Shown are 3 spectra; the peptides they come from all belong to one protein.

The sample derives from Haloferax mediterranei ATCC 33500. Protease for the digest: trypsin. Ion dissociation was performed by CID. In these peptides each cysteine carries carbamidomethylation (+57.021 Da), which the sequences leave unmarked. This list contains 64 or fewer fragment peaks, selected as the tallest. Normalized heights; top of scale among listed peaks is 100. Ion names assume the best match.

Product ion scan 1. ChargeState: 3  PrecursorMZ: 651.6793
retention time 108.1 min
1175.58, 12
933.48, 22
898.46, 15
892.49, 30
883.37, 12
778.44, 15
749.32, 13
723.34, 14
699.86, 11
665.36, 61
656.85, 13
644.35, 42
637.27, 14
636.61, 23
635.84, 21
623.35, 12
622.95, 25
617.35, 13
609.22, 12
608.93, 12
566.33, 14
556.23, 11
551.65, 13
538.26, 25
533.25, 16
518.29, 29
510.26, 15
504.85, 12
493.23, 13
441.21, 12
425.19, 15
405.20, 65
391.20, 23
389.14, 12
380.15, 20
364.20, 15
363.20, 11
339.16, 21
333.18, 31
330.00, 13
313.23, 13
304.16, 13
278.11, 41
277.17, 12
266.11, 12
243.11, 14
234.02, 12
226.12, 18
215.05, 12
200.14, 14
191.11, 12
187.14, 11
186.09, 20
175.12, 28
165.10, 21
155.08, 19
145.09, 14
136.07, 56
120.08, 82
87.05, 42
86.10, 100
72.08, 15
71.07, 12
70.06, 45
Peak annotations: 175.12 y1 +R, 304.16 y2 +E, 405.20 y3 +T, 518.29 y4 +L, 665.36 y5 +F, 333.18 y5++, 778.44 y6 +L, 892.49 y7 +N, 644.35 y11++, 278.11 b3 +GGY, 391.20 b4 +L, 538.26 b5 +F, 723.34 b7 +QG, 933.48 b9 +PI, 1175.58 b11 +QN, 635.84 y11-NH3++, 699.86 y12-NH3++, 87.05 a2, 155.08 int GP, 70.06 P immonium, 86.10 L/I immonium, 120.08 F immonium, 136.07 Y immonium
Proposed sequence: GGYLFQGPIQNLFLTER (0.99)

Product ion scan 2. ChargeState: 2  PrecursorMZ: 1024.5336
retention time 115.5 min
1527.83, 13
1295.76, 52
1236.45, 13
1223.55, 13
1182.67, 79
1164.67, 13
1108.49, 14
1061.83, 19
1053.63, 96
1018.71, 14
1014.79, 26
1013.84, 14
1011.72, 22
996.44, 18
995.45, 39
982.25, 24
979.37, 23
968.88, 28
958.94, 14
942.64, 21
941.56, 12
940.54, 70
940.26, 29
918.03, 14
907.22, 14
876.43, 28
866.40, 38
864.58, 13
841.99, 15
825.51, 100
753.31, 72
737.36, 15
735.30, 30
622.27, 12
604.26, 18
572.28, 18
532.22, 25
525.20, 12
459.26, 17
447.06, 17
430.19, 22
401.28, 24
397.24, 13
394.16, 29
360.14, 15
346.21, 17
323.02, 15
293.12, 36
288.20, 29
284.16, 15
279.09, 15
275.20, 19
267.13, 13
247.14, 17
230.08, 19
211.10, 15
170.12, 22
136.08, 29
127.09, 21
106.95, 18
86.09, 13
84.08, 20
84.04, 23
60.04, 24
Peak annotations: 288.20 y2 +LR, 401.28 y3 +L, 825.51 y7, 940.54 y8 +D, 1053.63 y9 +I, 1182.67 y10 +E, 1295.76 y11 +L, 1527.83 y13 +TM, 622.27 b5, 753.31 b6 +M, 866.40 b7 +L, 995.45 b8 +E, 1223.55 b10 +ID, 1164.67 y10-H2O, 604.26 b5-H2O, 735.30 b6-H2O, 394.16 int YET, 525.20 int YETM, 84.04 E-H2O immonium, 86.09 L/I immonium, 136.08 Y immonium
Proposed sequence: IDYETMLEIDPDVILLR (0.99)

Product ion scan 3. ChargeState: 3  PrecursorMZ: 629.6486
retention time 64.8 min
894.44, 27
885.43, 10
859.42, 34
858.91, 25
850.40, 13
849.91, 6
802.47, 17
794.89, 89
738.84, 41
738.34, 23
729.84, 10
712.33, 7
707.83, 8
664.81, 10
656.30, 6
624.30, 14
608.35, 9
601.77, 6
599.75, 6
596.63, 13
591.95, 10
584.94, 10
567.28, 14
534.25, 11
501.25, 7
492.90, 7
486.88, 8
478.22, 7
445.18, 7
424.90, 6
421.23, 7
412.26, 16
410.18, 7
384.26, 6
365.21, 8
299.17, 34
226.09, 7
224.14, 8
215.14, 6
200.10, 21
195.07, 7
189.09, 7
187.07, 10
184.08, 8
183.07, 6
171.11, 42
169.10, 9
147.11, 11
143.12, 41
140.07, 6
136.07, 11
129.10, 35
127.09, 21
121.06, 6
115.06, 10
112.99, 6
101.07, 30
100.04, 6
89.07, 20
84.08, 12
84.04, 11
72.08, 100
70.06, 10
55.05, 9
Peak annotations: 147.11 y1 +K, 365.21 y3 +AF, 664.81 y10++, 738.34 y11++ +F, 794.89 y12++ +L, 858.91 y13++ +Q, 894.44 y14++ +A, 596.63 y14+++, 171.11 b2 +VA, 299.17 b3 +Q, 412.26 b4 +L, 129.10 y1-H2O, 656.30 y10-NH3++, 729.84 y11-NH3++, 849.91 y13-H2O++, 850.40 y13-NH3++, 885.43 y14-H2O++, 143.12 a2, 384.26 a4, 200.10 int AQ, 72.08 V immonium, 84.04 E-H2O immonium, 101.07 Q immonium, 136.07 Y immonium, 859.42 y13++ isotope
Proposed sequence: VAQLFQEEERYEAFK (0.99)

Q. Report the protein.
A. Fe3+-hydroxamate ABC transporter substrate-binding protein (HFX_1529, I3R4S6).

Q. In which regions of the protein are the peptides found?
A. VAQLFQEEERYEAFK (214-228), IDYETMLEIDPDVILLR (304-320), GGYLFQGPIQNLFLTER (358-374).

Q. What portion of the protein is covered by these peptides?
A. The sequence coverage is 49 of 407 residues, equal to 12%.